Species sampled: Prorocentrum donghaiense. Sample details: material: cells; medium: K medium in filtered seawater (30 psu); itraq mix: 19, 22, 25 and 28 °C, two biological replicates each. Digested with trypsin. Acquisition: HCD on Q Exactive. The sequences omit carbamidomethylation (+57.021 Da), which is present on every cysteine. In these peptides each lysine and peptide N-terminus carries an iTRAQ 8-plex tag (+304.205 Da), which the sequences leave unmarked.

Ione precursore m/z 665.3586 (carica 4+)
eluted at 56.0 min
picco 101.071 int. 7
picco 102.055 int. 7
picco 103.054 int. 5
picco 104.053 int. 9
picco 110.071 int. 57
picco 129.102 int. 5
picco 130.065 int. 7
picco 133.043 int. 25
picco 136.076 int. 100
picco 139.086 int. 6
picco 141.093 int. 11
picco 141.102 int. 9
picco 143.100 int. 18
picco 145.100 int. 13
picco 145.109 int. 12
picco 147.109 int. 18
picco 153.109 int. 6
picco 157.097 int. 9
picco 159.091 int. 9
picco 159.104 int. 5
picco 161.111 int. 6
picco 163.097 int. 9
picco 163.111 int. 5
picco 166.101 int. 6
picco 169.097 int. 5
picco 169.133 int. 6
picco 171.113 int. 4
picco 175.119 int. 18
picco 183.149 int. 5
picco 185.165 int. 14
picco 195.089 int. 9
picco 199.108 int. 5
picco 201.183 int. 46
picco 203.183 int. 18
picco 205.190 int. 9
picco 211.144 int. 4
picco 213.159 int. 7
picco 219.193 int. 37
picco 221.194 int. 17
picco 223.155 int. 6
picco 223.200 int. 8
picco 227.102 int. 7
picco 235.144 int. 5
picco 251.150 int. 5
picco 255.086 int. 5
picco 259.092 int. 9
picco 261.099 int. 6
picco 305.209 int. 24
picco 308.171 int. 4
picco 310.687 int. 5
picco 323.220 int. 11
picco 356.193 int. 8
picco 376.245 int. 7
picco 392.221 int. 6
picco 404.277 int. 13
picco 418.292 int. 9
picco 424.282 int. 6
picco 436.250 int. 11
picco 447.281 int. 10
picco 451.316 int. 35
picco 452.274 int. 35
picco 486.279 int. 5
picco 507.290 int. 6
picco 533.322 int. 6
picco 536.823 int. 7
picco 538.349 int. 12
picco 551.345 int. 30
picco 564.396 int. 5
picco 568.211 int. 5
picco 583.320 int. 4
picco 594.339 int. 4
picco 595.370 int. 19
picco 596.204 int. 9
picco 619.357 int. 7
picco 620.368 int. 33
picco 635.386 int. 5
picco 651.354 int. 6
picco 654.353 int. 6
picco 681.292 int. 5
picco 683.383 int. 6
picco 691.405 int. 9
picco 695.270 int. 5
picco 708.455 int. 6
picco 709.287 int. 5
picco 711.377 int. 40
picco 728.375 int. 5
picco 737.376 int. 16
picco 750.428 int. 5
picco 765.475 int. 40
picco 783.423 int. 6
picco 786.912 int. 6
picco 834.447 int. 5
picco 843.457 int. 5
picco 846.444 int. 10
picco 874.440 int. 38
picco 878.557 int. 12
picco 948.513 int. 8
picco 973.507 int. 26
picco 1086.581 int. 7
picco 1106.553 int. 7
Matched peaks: 451.32 = y1, 538.35 = y2, 595.37 = y3, 708.46 = y4, 765.48 = y5, 878.56 = y6, 536.82 = y8^2, 594.34 = y9^2, 651.35 = y10^2, 737.38 = y12^2, 786.91 = y13^2, 843.46 = y14^2, 452.27 = b1, 551.35 = b2, 711.38 = b3, 874.44 = b4, 973.51 = b5, 1086.58 = b6, 728.38 = y12-18^2, 834.45 = y14-18^2, 424.28 = a1, 683.38 = a3, 846.44 = a4, 129.10 = internal VG-28, 157.10 = internal VG, 171.11 = internal IG, 185.17 = internal VL-28, 195.09 = internal GH, 213.16 = internal VL, 223.16 = internal HI-28, 251.15 = internal HI, 308.17 = internal GHI, 110.07 = immonium H, 133.04 = immonium C(cam), 136.08 = immonium Y, 305.21 = whole tag
Top candidate: FVCYVLVGDNN[+0.9840]GHIGLGSK (prob. 95%)
Elemental formula: C105[13C]14H188N30[15N]2O34S; Precursor error: -1.6 ppm; Intensity explained: 52%; Backbone bonds with an ion: 16 of 18; Observed mass: 2657.405 Da; Residues the ladder does not order: G8-D9, G12-H13